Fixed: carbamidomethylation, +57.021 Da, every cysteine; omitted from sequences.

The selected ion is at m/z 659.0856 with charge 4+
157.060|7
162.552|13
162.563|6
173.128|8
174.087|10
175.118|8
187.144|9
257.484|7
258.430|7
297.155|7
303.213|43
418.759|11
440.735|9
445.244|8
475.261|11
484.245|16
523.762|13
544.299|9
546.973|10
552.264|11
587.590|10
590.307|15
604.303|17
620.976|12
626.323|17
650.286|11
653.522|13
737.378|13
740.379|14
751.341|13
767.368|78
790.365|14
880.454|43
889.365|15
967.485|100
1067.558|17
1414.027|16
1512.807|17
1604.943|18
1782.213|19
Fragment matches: a2 (174.087); y1 (175.118); y2 (303.213); y7²⁺ (440.735); y4 (475.261); y8²⁺ (484.245); y5 (604.303); y6 (767.368); y7 (880.454); y8 (967.485)
Proposed peptide: NSTLETLHQNSITQVSIYEGDKR [90%]
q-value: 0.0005 | Neutral mass: 2632.313 Da | Residues the ladder does not order: N1-V15, G20-D21

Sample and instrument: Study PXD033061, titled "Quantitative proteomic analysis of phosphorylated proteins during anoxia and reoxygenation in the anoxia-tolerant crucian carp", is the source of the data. Species: Carassius carassius. Sample details: material: brain; extract: phosphopeptides (TiO2 enrichment). Digestion of the proteins employed trypsin. Spectra from Q Exactive.